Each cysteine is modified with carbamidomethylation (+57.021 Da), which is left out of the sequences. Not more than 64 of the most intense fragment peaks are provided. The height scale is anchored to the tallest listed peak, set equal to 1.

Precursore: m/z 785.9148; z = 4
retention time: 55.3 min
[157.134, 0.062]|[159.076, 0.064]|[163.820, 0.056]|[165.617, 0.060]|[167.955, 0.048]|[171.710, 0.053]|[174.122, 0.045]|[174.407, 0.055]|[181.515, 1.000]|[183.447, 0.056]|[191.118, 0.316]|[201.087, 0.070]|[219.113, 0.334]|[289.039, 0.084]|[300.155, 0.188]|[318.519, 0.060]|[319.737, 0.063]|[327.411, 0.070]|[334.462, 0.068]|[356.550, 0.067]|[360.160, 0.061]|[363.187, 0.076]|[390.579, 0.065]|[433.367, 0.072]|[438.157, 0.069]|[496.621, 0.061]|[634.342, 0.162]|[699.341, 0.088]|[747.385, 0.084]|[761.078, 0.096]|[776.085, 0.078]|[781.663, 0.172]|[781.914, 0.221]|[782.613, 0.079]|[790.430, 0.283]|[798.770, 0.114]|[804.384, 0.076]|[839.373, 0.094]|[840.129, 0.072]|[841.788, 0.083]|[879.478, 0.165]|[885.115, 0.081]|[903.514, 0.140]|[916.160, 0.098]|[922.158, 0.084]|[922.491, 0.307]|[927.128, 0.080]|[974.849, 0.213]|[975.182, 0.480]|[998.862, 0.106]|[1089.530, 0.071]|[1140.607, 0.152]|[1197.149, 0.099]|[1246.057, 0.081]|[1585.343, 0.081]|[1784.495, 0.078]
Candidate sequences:
1) FAGTELELGGAEHVLLKEEDVIGVLSASEK, probable
Modifications: none
Elemental formula: C139H226N34O48
Theoretical neutral mass: 3139.6289 Da
Matched intensity: 40%
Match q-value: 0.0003
Protein match: 20 kDa chaperonin, chloroplastic (CHLRE_08g358562v5, A0A2K3DG79)
Residues: 90-119
Observed mass: 3139.630 Da
Order not shown by the fragments: F1-A2, G3-T4, E5-E7, G9-V21, G23-V24, L25-A27, S28-K30
Explained peaks:
363.19: y_3
634.34: y_6
790.43: y_8
903.51: y_9
1140.61: y_22^2+
1197.15: y_23^2+
922.16: y_26^3+
974.85: y_28^3+
219.11: b_2
191.12: a_2
781.66: precursor-NH3^4+
300.16: internal ELG
781.91: precursor-NH3^4+ 13C
975.18: y_28^3+ 13C

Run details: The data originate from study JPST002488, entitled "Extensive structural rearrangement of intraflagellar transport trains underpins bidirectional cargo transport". The sample under study is from Chlamydomonas reinhardtii. Experimental condition: strain: CC-4422 (dhc1b-3, mt+); genotype: dhc1b-3 temperature-sensitive dynein-2 heavy chain mutant; material: cilia; treatment: 34 °C for 10 hours, in situ DSSO cross-linking; medium: Tris-acetate-phosphate (TAP); extract: DSSO cross-linked peptides, size exclusion chromatography fraction; fraction: SEC B2. Protein cleavage by trypsin. For these measurements the instrument was Orbitrap Eclipse.